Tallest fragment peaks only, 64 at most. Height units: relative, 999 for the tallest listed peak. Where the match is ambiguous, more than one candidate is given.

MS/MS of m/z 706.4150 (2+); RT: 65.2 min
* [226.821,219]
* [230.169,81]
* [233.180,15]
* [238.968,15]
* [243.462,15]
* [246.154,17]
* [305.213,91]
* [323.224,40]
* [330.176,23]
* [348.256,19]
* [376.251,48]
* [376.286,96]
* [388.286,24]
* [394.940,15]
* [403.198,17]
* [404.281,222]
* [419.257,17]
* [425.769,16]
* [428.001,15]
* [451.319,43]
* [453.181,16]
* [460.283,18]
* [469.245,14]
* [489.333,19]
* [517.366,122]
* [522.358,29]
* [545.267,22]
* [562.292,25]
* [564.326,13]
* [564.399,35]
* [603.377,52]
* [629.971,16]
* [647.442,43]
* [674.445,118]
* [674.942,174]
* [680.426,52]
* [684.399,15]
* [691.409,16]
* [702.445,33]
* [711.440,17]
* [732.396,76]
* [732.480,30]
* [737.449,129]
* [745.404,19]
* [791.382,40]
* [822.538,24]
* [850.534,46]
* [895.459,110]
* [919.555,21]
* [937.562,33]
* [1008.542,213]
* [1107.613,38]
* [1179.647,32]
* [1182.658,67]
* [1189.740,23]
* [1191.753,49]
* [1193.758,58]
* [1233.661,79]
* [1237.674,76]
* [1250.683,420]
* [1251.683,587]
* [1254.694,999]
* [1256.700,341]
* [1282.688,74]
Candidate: (tmtpro)-VLYGLSQTAR
Confidence: 99%
Molecular formula: C57[13C]7H107N15[15N]2O18
Monoisotopic mass: 1410.8156 Da
Precursor error: -0.1 ppm
Matched intensity: 24%
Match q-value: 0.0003
Species: Bdellovibrio bacteriovorus
Measured neutral mass: 1410.815 Da
Matched peaks: b1 = 404.281, y9 = 1008.542, b4 = 737.449, b2 = 517.366, y8 = 895.459, a1 = 376.286, intact tag = 305.213, y7 = 732.396, b3 = 680.426, b5 = 850.534, b6 = 937.562, y5 = 562.292, a5 = 822.538, y3-NH3 = 330.176, y5-NH3 = 545.267, b6-H2O = 919.555, y2 = 246.154

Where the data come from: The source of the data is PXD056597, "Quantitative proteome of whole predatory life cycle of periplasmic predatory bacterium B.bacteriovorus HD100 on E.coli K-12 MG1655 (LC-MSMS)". Source organism: Bdellovibrio bacteriovorus HD100. Conditions of this sample: strain: HD100 and K-12 MG1655; material: cell pellet; genotype: wild type; medium: Ca/HEPES buffer. The protein sample was treated with trypsin for digestion. Instrument for these spectra: Orbitrap Fusion Lumos.